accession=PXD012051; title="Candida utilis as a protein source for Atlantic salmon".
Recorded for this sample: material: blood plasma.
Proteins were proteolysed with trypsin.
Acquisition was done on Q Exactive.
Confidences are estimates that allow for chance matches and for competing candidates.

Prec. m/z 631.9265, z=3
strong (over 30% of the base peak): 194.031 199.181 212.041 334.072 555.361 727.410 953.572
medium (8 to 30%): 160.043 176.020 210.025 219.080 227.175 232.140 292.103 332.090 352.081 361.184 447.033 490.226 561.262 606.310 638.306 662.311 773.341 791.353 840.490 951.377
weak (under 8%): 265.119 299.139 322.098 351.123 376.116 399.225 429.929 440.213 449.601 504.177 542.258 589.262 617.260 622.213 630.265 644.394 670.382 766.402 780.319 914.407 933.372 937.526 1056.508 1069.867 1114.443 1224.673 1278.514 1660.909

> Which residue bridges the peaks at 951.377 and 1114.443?
The distance between the peaks is 163.066, which fits the residue mass of tyrosine (Y), 163.063.

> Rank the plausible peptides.
* MEDAGIYYC[Carbamidomethyl]ETAEEGR [very strong]

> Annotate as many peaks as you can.
662.311	y6
791.353	y7
561.262	y5
951.377	y8
232.140	y2
361.184	y3
490.226	y4
773.341	y7-H2O
1114.443	y9
933.372	y8-H2O
376.116	b3
780.319	b7
589.262	a6
617.260	b6
504.177	b5

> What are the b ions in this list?
b3, b5, b6 and b7.